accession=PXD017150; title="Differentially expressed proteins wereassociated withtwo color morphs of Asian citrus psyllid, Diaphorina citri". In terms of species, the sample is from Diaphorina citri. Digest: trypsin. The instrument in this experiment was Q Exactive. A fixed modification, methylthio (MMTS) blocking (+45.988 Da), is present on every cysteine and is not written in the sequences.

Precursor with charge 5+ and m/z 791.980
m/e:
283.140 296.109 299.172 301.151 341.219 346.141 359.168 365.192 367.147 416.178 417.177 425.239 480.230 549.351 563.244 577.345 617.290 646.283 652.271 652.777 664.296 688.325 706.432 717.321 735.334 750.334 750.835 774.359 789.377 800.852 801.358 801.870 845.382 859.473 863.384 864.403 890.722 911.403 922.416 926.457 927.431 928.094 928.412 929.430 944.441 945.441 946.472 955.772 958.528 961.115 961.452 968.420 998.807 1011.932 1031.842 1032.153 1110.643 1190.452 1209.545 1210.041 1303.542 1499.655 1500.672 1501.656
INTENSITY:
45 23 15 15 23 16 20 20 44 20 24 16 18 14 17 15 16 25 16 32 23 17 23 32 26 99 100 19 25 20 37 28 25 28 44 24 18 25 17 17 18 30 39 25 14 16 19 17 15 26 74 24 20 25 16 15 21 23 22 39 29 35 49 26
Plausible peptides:
1) ATQDFTAQVIVLNHPGQISN[Deamidated]GYTPVLDCHTAHIACK: 0.70
Fragment assignments: 750.835: y13^2 isotope, 750.334: y13^2, 961.452: y26^3 isotope, 283.140: b3-18, 863.384: b8, 367.147: y3, 1210.041: y22^2 isotope, 801.358: y14^2 isotope, 1499.655: y13, 717.321: b7-18, 928.094: y25^3, 1303.542: y11, 735.334: b7, 961.115: y26^3, 646.283: b6-18, 1011.932: y18^2, 789.377: y7, 845.382: b8-18, 968.420: y17^2, 296.109: y2, 664.296: b6, 341.219: internal QVI, 1190.452: y10, 1209.545: y22^2, 998.807: y27^3, 365.192: internal LNH, 800.852: y14^2, 416.178: b4, 774.359: y21^3, 480.230: y4, 563.244: b5, 688.325: y6, 425.239: internal PVLD, 617.290: y5, 945.441: b9-17, 1031.842: y28^3, 652.271: y11^2, 301.151: b3, 299.172: internal AQV, 944.441: b9-18